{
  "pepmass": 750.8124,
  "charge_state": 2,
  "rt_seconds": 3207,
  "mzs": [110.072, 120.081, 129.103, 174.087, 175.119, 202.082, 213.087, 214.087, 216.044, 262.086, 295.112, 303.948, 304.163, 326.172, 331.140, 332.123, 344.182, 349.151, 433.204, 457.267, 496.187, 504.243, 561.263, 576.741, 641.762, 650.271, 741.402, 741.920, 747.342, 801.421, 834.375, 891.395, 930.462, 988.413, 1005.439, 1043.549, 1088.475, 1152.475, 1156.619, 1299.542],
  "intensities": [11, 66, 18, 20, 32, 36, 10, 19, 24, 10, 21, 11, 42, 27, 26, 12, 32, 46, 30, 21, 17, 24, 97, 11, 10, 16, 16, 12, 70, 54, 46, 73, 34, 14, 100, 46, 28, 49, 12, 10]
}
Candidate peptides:
1. NSFM(ox)NGSWGAEER (confidence 99%)
Mods: oxidation on M4; Mass error: +0.2 ppm; Share of listed intensity explained: 72%; Protein: Galectin-4 (Lgals4, Q8K419); Protein positions: 252-264; Precursor neutral mass: 1499.610 Da; Stretches of unproven order: N1-S2
Annotation:
120.081: immonium F
174.087: a2
175.119: y1
202.082: b2
262.086: M(ox)N internal
295.112: FM(ox) internal
304.163: y2
331.140: b3-H2O
332.123: b3-NH3
349.151: b3
433.204: y3
496.187: b4
504.243: y4
561.263: y5
576.741: y10 2+
641.762: y11-NH3 2+
650.271: y11 2+
747.342: y6
834.375: y7
891.395: y8
988.413: y9-NH3
1005.439: y9
1088.475: y10-CH4SO
1152.475: y10
1299.542: y11

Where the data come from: Species of origin: Mus musculus. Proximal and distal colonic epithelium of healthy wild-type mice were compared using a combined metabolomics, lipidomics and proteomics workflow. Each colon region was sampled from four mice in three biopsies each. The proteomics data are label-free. Experimental condition: genotype: wild type; health: healthy. The peptides come from proteins digested with trypsin. Fragment spectra were generated by HCD and measured on Q Exactive HF-X.